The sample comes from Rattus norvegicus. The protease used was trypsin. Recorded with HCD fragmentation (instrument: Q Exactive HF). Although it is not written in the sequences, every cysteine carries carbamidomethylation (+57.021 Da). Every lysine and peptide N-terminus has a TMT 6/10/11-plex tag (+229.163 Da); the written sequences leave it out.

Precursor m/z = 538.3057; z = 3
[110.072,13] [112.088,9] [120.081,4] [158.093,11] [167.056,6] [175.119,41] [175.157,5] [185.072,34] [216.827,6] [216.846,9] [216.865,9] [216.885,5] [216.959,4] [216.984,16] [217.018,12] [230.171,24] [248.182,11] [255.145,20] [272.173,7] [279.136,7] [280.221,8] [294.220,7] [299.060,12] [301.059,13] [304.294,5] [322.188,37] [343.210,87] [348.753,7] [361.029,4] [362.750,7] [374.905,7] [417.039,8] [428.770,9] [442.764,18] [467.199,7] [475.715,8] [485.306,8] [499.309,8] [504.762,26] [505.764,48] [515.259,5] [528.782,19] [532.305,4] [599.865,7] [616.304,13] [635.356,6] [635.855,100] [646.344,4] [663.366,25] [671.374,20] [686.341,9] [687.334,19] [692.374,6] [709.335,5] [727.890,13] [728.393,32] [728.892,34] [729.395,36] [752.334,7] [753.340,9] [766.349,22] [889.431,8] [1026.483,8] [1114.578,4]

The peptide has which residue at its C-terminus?
R (arginine).

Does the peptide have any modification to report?
Negative.

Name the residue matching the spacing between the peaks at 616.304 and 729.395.
Taking the difference yields 113.091, in agreement with leucine or isoleucine (L/I), residue mass 113.084.

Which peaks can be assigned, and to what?
  175.119 y(1) +R
  272.173 y(2) +P
  343.210 y(3) +A
  515.259 y(5) +GD
  616.304 y(6) +T
  729.395 y(7) +I
  889.431 y(8) +C
  1026.483 y(9) +H
  294.220 b(1)^2 +K
  362.750 b(2)^2 +H
  442.764 b(3)^2 +C
  499.309 b(4)^2 +I
  635.855 b(7)^2 +TGD
  671.374 b(8)^2 +A
  158.093 y(1)-NH3
  255.145 y(2)-NH3
  532.305 prec-H2O^3
  110.072 Imm-H
  112.088 Imm-R-NH3
  230.171 tag ion

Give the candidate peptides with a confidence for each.
KHCITGDAPR (confident)